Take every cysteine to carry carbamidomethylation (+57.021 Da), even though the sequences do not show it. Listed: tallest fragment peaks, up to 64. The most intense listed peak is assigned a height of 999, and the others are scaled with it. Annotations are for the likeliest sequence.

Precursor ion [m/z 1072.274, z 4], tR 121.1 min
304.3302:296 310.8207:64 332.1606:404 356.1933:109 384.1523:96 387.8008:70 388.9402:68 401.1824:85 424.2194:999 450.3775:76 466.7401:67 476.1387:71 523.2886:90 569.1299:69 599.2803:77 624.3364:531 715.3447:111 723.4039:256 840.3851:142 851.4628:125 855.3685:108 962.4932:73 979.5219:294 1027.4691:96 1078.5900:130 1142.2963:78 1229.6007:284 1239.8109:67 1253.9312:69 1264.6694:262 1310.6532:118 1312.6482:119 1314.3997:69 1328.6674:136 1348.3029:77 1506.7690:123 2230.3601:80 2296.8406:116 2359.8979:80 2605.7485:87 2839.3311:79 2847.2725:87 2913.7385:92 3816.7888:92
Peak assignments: y4 (424.2194) | y5 +V (523.2886) | y6 +T (624.3364) | y7 +V (723.4039) | y8 +Q (851.4628) | y9 +Q (979.5219) | y10 +V (1078.5900) | y11 +W (1264.6694) | y13 +NQ (1506.7690) | b7 (715.3447) | b12 (1229.6007) | b13 +V (1328.6674) | y9-NH3 (962.4932) | b10-H2O (1027.4691) | b13-H2O (1310.6532) | int. PYA (332.1606) | int. INQ (356.1933) | int. PNGD (384.1523)
Peptide: LLNDMGAWGSIAVPYASTGMFPNGDTINQWVQQVTVGGYK (fairly high)
Chemical formula: C193H289N49O58S2; Monoisotopic mass: 4285.0613 Da; Matched intensity: 64%; Backbone bonds with an ion: 12 of 39; Neutral mass: 4285.067 Da; Order not fixed by the main ion series: L1-A7, W8-A12, P14-I27, N28-Q29, G37-K40

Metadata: Digestion: trypsin. Measurements were performed with Q Exactive as the instrument.